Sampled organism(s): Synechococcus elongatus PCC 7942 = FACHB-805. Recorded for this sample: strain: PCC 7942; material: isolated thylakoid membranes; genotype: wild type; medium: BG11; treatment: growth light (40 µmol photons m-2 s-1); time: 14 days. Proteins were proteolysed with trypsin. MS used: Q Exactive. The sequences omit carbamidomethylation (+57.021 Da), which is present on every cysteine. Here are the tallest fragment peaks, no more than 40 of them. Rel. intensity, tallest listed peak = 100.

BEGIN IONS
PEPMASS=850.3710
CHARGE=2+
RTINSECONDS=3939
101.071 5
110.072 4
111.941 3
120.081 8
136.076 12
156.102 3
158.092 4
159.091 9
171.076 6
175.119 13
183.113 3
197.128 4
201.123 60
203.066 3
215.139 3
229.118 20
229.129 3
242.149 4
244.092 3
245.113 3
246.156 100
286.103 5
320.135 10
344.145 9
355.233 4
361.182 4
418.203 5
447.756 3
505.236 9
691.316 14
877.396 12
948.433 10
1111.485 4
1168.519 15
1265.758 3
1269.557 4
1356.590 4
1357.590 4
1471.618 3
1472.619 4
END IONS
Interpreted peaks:
- 175.12: y1
- 246.16: y2
- 361.18: y3
- 418.20: y4
- 505.24: y5
- 691.32: y6
- 877.40: y7
- 948.43: y8
- 1111.49: y9
- 1168.52: y10
- 1269.56: y11
- 1356.59: y12
- 1471.62: y13
- 229.12: b2
- 344.15: b3
- 158.09: y1-17
- 229.13: y2-17
- 201.12: a2
- 203.07: internal DS
- 244.09: internal GN[+0.9840]A
- 136.08: imm. Y
- 159.09: imm. W
- 1357.59: y12 M+1
- 1472.62: y13 M+1
Top candidate: DIDSTGYAWWSGN[+0.9840]AR - 99%
Formula: C75H102N20O26
Calculated mass: 1698.7274 Da
Precursor error: +0.0 ppm
Intensity explained: 82%
Cleavages seen: 13 of 14
Measured neutral mass: 1698.727 Da
Stretches of unproven order: D1-I2